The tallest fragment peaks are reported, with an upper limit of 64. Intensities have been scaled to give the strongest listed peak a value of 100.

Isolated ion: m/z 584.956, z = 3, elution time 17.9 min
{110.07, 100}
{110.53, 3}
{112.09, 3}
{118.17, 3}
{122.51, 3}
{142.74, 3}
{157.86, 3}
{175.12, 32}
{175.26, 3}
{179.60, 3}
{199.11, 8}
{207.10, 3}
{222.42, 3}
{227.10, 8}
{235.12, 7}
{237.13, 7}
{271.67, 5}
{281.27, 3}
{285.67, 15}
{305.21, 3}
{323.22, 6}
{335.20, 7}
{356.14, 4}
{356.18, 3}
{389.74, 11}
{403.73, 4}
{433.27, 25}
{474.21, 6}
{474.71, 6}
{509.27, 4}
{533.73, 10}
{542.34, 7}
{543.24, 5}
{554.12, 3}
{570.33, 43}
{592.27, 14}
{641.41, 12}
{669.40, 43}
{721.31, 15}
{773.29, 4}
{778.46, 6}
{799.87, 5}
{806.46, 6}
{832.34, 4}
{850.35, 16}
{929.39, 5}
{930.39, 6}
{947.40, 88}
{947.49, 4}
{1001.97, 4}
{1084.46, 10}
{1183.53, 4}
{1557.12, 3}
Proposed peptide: (+304.21)-QHVHPEETGGSDR (0.99)
PTMs: a TMTpro tag on the N-terminus; Formula: C66[13C]7H114N22[15N]2O26; Calculated monoisotopic mass: 1751.8512 Da; Intensity explained: 86%; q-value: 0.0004; Protein match: Ribonuclease 4 (RNASE4, P34096); Organism: Homo sapiens; Observed mass: 1751.846 Da; Order not shown by the fragments: T8-D12
Assigned peaks:
ion	m/z
immonium H	110.07
immonium R-NH3	112.09
y1	175.12
PE-CO internal	199.11
PE internal	227.10
HP internal	235.12
HV internal	237.13
b2++	285.67
cleaved tag	305.21
b3++	335.20
PEE internal	356.14
b4++	403.73
b1	433.27
y9++	474.21
y9++ 13C	474.71
y10-H2O++	533.73
a2	542.34
b2	570.33
y6	592.27
a3	641.41
b3	669.40
y7	721.31
a4	778.46
b4	806.46
y8-H2O	832.34
y8	850.35
y9-H2O	929.39
y9-NH3	930.39
y9	947.40
y10	1084.46
y11	1183.53

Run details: The sample derives from Homo sapiens. Digestion: trypsin. Acquisition details: instrument Orbitrap Exploris 480, fragmentation HCD.